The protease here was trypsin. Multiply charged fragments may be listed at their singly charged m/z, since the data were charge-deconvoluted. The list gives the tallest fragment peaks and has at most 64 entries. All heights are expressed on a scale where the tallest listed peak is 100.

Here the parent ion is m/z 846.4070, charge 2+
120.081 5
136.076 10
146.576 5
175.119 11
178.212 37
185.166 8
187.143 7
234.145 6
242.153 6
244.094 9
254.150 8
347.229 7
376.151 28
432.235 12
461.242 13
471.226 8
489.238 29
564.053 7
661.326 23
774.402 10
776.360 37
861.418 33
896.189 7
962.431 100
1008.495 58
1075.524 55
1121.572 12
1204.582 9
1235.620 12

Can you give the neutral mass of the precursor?
That works out to 1690.799 Da: (m/z − 1.00728) × 2.

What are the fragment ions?
136.076 imm Y, 175.119 y(1), 242.153 int(LQ), 376.151 b(3), 461.242 a(4), 471.226 b(4)-H2O, 489.238 b(4), 661.326 y(6), 776.360 y(7), 962.431 y(8), 1075.524 y(9)

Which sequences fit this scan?
(-17.03)-QYTLQIWDTAGQER
Certainty: high, 99%